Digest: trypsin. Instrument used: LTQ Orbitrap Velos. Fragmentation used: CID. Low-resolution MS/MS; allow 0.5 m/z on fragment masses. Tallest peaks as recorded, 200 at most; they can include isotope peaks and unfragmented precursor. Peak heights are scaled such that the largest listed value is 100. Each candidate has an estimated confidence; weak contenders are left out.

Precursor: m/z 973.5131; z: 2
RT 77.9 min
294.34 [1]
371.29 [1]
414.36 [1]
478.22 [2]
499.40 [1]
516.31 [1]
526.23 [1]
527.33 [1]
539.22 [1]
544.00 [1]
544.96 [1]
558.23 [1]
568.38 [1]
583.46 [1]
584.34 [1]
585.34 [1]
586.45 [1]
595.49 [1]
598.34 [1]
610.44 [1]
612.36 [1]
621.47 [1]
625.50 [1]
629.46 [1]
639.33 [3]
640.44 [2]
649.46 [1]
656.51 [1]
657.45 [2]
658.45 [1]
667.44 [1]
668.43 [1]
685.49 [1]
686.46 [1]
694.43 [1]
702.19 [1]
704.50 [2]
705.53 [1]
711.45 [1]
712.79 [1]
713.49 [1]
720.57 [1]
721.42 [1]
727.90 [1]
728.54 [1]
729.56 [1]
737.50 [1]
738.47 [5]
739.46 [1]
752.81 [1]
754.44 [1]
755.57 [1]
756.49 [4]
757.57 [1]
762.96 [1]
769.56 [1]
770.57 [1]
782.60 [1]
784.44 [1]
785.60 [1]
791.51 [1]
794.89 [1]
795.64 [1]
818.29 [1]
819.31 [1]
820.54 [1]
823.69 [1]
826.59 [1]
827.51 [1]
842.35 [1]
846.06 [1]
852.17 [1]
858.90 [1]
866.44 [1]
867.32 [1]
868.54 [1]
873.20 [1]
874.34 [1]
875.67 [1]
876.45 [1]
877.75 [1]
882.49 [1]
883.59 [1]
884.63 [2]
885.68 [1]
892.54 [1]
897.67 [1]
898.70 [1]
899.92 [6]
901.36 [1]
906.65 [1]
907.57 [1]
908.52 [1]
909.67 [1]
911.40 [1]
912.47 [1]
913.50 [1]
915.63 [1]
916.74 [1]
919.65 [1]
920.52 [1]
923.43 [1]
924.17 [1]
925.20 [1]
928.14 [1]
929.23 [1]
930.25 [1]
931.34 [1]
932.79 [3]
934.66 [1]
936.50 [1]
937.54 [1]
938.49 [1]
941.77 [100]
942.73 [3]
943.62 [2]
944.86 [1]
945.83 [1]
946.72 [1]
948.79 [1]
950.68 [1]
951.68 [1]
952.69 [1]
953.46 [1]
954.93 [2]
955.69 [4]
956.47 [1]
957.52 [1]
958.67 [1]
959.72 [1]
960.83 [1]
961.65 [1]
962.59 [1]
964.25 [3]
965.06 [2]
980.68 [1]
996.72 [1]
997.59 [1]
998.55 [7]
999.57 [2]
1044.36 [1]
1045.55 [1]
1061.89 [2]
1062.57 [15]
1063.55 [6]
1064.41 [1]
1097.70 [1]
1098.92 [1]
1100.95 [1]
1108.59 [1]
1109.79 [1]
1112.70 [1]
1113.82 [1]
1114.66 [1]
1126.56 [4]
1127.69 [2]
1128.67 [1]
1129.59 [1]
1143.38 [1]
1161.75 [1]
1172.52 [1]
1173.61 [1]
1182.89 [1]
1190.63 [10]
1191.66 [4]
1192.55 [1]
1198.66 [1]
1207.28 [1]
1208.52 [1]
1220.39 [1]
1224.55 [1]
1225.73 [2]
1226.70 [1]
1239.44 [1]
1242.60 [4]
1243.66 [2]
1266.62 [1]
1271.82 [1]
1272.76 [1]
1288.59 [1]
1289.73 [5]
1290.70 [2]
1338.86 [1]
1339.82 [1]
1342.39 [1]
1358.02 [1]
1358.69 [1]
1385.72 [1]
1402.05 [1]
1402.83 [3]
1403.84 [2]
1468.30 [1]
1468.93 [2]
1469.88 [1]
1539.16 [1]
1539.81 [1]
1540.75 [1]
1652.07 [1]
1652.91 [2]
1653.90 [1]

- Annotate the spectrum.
  y6 = 704.50, y9 +PFN = 1062.57, y10 +K = 1190.63, y11 +V = 1289.73, y12 +L = 1402.83, b7 = 657.45, b8 +V = 756.49, b9 +K = 884.63, b12 +PFN = 1242.60, b14 +PE = 1468.93, b16 +AL = 1652.91, b7-18 = 639.33, b8-18 = 738.47, b12-17 = 1225.73, b7 13C = 658.45, y6 13C = 705.53, b8-18 13C = 739.46, b8 13C = 757.57, b9 13C = 885.68, y9 13C = 1063.55, y10 13C = 1191.66, b12-17 13C = 1226.70, b12 13C = 1243.66, y11 13C = 1290.70, y12 13C = 1403.84, b14 13C = 1469.88, b16 13C = 1653.90

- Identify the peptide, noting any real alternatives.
  AGATGWLVKPFNPEALM(+15.99)K, probability 99%

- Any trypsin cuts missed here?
  Missed sites: 0.

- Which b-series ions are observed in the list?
  b7, b8, b9, b12, b14 and b16.